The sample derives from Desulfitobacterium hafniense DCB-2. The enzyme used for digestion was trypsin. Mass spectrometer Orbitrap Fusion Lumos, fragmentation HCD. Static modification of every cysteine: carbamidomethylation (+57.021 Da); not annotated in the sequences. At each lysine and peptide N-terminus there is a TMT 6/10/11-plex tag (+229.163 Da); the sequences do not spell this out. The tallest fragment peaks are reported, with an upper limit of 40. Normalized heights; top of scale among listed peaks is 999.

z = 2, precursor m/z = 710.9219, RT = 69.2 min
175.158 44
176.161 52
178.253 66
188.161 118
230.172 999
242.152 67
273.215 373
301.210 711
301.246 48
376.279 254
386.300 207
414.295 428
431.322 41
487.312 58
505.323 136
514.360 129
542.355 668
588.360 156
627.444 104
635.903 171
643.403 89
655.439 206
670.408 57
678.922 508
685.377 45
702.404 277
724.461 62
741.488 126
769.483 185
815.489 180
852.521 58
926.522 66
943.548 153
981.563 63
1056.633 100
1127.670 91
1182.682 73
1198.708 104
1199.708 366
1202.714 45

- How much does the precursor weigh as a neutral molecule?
  1419.829 Da, found by subtracting 1.00728 from the m/z and multiplying the difference by 2.

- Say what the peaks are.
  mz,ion
376.279,y(1) +K
505.323,y(2) +E
301.210,b(1) +A
414.295,b(2) +I
542.355,b(3) +Q
655.439,b(4) +I
769.483,b(5) +N
487.312,y(2)-H2O
588.360,y(3)-CH4SO
815.489,y(5)-CH4SO
943.548,y(6)-CH4SO
1056.633,y(7)-CH4SO
852.521,b(6)-CH4SO
981.563,b(7)-CH4SO
273.215,a(1)
386.300,a(2)
514.360,a(3)
627.444,a(4)
741.488,a(5)
678.922,parent-CH4SO^2+
702.404,parent-NH3^2+
242.152,int(IQ)
230.172,whole tag

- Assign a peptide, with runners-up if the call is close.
  AIQINM(ox)EK (confidence 0.99)

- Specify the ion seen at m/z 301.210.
  The ion b(1) accounts for m/z 301.210: the first residue (A), charge 1+.

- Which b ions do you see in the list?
  b1, b2, b3, b4 and b5.